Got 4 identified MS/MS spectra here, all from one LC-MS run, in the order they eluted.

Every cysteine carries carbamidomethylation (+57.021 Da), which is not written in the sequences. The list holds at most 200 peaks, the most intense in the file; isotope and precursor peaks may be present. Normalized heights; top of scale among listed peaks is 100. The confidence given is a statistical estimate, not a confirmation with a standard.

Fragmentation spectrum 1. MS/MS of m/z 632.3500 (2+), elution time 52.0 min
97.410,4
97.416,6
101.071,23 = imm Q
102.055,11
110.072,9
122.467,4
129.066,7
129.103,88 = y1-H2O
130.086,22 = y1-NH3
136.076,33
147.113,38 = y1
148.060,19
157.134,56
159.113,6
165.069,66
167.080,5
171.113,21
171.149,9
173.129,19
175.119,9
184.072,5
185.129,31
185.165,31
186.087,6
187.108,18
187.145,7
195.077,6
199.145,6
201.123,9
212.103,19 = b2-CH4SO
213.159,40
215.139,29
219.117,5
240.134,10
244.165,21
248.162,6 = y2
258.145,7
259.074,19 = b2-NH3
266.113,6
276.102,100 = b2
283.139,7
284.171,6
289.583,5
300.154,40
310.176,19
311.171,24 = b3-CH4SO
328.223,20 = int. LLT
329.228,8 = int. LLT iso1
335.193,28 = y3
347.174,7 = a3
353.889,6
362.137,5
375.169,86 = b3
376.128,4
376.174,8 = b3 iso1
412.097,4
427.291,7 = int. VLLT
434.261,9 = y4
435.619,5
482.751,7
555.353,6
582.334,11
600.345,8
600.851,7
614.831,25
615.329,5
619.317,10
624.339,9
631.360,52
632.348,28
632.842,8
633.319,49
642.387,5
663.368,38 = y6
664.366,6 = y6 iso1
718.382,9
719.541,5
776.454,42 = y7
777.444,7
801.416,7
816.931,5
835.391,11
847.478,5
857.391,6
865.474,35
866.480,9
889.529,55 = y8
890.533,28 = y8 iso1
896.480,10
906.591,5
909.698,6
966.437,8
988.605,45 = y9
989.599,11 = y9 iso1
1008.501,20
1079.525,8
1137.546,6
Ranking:
#1 M(+15.99)QVLLTQVSTK | almost certain, 99%
Monoisotopic mass: 1262.6904 Da
Precursor error: -3.9 ppm
Protein: Tripartite motif-containing protein 10 (TRIM10, Q9UDY6)
Protein positions: 171-181
Organism: Homo sapiens
Measured neutral mass: 1262.685 Da
Order taken from the database: M1-Q2, T6-Q7

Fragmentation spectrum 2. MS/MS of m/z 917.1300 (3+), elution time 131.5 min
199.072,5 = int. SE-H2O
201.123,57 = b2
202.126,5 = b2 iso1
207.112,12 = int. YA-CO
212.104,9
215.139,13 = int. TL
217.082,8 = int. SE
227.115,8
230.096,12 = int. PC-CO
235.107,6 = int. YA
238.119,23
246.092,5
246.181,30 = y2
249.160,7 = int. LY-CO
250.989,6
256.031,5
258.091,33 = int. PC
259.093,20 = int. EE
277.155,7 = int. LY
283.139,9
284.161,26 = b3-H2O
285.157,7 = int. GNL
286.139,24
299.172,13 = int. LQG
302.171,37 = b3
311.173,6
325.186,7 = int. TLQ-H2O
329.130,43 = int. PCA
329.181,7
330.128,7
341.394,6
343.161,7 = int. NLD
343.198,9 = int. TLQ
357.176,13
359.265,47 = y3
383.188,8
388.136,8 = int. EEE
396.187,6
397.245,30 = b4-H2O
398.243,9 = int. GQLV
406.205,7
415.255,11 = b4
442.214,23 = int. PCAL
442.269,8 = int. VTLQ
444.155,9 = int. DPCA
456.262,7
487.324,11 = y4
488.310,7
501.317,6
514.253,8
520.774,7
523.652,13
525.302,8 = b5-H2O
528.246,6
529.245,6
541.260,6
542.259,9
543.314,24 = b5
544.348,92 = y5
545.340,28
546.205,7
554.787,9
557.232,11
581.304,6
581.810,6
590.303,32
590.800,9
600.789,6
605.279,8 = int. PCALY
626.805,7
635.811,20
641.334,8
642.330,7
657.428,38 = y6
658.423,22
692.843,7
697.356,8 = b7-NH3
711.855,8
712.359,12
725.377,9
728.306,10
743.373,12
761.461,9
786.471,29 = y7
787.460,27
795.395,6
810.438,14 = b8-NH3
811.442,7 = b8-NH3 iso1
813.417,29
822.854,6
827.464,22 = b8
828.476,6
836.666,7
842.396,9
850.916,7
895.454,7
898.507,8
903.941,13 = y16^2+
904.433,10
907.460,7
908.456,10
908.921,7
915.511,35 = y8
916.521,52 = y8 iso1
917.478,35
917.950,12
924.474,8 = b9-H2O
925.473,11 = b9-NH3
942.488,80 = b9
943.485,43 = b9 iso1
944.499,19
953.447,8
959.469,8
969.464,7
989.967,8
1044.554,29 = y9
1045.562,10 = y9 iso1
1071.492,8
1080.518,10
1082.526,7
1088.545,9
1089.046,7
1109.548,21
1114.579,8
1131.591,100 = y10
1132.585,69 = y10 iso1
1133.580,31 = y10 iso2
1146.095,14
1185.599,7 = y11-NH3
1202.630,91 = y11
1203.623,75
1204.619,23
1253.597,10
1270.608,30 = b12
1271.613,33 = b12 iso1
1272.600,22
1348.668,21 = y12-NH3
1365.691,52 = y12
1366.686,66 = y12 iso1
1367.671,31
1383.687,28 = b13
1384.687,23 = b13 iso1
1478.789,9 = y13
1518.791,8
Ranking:
#1 TVTLQGNLDPCALYASEEEIGQLVK picked at isotope +1 | highly likely, 90%
Monoisotopic mass: 2747.3688 Da
Protein: Uroporphyrinogen decarboxylase (UROD, P06132)
Protein positions: 298-322
Organism: Homo sapiens
Measured neutral mass: 2748.368 Da (M+1 peak)
Order taken from the database: T1-V2, G6-L8, P10-A12, V24-K25

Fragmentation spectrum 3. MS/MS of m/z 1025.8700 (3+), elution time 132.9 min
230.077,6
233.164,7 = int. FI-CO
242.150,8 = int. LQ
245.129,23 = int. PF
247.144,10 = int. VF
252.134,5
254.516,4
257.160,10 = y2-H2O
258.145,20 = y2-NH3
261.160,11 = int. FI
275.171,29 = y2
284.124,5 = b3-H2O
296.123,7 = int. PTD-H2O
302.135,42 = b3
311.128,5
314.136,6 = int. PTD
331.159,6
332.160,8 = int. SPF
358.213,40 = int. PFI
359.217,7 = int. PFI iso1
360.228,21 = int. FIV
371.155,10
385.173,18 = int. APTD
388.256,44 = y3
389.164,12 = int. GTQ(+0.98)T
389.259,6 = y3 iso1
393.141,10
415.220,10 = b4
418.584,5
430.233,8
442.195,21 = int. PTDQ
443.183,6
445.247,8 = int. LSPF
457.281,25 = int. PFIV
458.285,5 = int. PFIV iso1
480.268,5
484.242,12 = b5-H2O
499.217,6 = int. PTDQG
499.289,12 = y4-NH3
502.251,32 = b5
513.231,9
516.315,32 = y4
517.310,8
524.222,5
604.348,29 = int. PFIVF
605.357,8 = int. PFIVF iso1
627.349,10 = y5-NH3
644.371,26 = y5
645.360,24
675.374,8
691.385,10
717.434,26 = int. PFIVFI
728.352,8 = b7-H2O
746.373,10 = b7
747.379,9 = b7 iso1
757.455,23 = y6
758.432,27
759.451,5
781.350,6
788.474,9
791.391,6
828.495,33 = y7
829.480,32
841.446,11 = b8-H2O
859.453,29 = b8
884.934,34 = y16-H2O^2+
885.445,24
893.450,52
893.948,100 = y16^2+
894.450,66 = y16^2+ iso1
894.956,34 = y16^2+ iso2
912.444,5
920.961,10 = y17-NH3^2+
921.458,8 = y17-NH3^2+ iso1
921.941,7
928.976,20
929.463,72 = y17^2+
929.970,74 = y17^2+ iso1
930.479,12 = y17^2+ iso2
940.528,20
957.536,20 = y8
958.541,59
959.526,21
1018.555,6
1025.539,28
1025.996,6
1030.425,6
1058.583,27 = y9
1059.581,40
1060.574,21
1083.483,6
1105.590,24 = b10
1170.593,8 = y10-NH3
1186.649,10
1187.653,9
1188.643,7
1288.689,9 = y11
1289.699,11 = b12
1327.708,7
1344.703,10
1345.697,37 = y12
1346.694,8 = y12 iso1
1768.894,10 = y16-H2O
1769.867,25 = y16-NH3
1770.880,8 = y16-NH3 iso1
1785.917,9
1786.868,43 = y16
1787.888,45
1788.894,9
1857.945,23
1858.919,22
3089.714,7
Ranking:
#1 TAELSPFIVFIAPTDQGTQ(+0.98)TEALQQLQK | highly likely, 90%
#2 TAELSPFIVFIAPTDQ(+0.98)GTQTEALQQLQK | less likely, 5%
Monoisotopic mass: 3074.5812 Da
Precursor error: +2.3 ppm
Protein: 55 kDa erythrocyte membrane protein (MPP1, Q00013)
Protein positions: 390-417
Organism: Homo sapiens
Measured neutral mass: 3074.588 Da
Order taken from the database: T1-E3, P6-F7, V9-F10, P13-Q16, T18-Q19, Q27-K28

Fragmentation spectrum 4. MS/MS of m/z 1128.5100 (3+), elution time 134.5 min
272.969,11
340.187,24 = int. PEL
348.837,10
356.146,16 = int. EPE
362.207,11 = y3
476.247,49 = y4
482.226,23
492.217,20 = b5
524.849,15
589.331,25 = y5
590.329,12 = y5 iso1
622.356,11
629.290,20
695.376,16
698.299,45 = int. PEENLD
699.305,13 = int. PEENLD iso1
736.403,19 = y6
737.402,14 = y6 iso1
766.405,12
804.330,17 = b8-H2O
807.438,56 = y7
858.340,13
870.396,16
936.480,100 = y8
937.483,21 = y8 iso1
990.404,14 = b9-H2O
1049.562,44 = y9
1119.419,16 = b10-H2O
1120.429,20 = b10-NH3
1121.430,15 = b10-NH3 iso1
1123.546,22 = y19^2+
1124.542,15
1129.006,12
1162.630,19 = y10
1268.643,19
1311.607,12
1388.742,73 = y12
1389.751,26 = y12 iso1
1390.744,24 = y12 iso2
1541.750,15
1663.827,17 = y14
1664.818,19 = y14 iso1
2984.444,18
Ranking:
#1 GFTDADNTWEPEENLDCPELIEAFLNSQK picked at isotope +1 | highly likely, 90%
Monoisotopic mass: 3381.4983 Da
Protein: Chromobox protein homolog 3 (CBX3, Q13185)
Protein positions: 53-81
Organism: Homo sapiens
Measured neutral mass: 3382.508 Da (M+1 peak)
Order taken from the database: G1-A5, D6-E10, P11-L15, D16-C17, P18-E19, S27-K29

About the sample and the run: The sample was obtained from Homo sapiens. Enzyme used for proteolysis: trypsin. How were the ions fragmented? By HCD.